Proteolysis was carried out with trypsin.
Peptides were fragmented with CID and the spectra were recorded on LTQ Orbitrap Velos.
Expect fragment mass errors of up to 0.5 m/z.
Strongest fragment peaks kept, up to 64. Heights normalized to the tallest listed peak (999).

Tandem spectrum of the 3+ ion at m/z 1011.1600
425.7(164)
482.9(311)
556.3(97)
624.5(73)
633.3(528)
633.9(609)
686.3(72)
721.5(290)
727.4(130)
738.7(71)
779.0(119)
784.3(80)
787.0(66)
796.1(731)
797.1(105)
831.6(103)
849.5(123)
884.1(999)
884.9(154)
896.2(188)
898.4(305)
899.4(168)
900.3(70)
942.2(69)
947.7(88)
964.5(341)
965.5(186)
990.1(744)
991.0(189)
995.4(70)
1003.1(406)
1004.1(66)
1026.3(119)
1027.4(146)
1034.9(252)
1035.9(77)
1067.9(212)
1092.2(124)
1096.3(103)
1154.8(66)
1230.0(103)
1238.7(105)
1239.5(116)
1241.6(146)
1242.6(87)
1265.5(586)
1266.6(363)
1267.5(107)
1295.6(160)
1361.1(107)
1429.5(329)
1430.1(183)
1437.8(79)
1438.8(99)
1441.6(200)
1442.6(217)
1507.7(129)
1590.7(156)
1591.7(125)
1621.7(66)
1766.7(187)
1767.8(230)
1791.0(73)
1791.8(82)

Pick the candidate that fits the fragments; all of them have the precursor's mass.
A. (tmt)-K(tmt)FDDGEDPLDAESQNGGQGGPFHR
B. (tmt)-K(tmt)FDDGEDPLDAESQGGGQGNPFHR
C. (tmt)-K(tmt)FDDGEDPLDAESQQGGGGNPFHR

Answer: C
Looking at matched b and y ions, we get 28 for A, 29 for B and 33 for C.

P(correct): 0.99
Peaks accounted for: y4 at 556.3, y6 at 727.4, y7 at 784.3, y9 at 898.4, y10 at 1026.3, y12 at 1241.6, y13++ at 686.3, y14 at 1441.6, y14++ at 721.5, y15++ at 779.0, y17 at 1766.7, y17++ at 884.1, y20++ at 1034.9, y21++ at 1092.2, b3 at 849.5, b4 at 964.5, b4++ at 482.9, b7 at 1265.5, b7++ at 633.3, b9++ at 738.7, b10 at 1590.7, b10++ at 796.1, b11++ at 831.6, b12 at 1791.0, b12++ at 896.2, b15++ at 1067.9, b16++ at 1096.3, b20++ at 1238.7, b22++ at 1361.1, b23++ at 1429.5, b20-NH3++ or b20-H2O++ at 1230.0, y9 isotope at 899.4, b4 isotope at 965.5, y12 isotope at 1242.6, b7 isotope at 1266.6, y14 isotope at 1442.6, b10 isotope at 1591.7, y17 isotope at 1767.8